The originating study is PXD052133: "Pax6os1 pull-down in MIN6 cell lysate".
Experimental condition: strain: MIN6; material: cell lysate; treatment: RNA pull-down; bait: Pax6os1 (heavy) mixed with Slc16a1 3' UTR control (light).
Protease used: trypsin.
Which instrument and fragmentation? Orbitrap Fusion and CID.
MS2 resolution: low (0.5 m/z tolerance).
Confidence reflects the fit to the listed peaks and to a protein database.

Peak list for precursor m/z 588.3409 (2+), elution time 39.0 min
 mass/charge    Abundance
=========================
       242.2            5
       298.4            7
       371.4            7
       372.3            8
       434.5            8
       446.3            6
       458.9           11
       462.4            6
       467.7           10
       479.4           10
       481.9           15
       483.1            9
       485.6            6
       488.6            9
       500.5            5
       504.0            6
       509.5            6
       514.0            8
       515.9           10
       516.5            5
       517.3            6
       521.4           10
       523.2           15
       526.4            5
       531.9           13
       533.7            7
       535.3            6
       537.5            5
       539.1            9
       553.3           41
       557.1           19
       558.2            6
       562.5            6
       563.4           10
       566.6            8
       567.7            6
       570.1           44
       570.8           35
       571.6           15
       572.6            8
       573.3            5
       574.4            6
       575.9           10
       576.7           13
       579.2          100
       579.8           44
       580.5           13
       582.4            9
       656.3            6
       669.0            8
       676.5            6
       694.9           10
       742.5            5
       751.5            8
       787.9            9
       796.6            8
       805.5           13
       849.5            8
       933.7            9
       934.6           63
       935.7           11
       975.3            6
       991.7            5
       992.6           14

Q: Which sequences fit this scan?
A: IQEELEK(+8)LR(+10) (prob. 0.99)

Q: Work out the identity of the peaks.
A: precursor-18^2 (579.2), y7 (934.6), y8^2 (531.9), y6 (805.5), y7 M+1 (935.7), y4 (563.4), y3 (434.5), b3 (371.4), y2 (298.4), y5 (676.5), b8 (991.7), b6 (742.5), b2 (242.2)

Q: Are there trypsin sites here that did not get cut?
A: None.

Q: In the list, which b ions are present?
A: b2, b3, b6 and b8.

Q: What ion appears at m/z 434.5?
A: It is y3 at m/z 434.5: the last 3 residues (KLR), charge 1+.

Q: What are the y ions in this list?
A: y2, y3, y4, y5, y6, y7 and y8.